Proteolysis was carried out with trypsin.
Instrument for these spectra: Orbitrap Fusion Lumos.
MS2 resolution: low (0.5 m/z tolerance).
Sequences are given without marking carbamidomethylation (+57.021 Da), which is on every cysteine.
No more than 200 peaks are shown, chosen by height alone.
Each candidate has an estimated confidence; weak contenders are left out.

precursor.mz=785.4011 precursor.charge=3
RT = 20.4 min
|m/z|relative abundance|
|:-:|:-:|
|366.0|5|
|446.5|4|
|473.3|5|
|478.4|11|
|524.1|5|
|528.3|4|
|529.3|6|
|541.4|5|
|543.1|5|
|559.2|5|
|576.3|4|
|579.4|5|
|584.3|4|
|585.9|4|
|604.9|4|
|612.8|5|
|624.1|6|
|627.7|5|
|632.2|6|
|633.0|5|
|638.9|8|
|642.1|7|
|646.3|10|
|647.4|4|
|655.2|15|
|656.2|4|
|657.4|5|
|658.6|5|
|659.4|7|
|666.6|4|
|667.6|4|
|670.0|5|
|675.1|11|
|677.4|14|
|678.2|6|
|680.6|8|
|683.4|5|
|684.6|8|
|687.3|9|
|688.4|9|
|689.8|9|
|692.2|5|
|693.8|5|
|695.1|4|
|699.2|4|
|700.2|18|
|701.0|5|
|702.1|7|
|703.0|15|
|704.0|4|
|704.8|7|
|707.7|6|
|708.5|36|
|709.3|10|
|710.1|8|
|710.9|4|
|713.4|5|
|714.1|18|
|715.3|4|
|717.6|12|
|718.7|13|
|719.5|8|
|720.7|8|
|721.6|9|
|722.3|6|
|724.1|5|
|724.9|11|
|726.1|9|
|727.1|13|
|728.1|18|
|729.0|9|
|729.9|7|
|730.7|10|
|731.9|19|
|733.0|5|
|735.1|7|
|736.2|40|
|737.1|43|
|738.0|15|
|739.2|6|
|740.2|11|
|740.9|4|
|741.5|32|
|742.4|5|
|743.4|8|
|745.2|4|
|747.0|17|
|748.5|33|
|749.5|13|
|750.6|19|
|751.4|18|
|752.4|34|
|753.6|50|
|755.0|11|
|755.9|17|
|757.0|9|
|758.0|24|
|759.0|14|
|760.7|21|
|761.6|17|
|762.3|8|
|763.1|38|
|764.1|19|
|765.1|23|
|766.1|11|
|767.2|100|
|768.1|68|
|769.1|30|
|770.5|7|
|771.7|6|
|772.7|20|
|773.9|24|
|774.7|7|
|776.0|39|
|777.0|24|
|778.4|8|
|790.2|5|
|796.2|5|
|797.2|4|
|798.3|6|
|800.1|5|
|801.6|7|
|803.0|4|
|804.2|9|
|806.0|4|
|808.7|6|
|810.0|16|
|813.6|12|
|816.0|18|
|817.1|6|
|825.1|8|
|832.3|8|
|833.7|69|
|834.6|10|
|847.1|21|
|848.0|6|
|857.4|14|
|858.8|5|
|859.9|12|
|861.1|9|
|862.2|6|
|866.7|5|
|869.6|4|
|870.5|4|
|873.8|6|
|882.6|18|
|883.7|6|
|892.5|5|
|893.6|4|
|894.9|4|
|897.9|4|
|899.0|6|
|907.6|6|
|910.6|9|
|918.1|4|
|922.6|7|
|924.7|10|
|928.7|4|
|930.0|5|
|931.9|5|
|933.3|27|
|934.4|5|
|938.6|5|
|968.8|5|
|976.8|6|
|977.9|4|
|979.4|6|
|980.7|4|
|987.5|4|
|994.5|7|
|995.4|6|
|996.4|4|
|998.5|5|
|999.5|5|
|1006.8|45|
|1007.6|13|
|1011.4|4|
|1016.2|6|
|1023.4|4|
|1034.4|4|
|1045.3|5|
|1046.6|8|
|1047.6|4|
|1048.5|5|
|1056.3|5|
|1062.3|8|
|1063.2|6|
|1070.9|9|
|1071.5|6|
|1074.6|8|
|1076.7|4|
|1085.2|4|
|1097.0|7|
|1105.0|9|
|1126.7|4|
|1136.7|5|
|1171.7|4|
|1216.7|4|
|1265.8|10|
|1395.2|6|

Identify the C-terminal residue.
Lysine, symbol K.

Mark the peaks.
y(10) = 1046.6, y(14)++ = 700.2, y(16)++ +HR = 847.1, y(17)++ +A = 882.6, y(18)++ +T = 933.3, y(19)++ +F = 1006.8, y(20)++ +Q = 1070.9, b(8)++ = 478.4, b(12)++ = 655.2, b(14)++ +PQ = 767.2, b(21)+++ = 737.1, y(10) isotope = 1047.6

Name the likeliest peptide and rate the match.
TLQFTAHRPAGQPQNVTTSGDK
Match confidence: 99%

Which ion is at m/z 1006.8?
You are looking at y(19)++ at m/z 1006.8, which corresponds to the last 19 residues (FTAHRPAGQPQNVTTSGDK), charge 2+.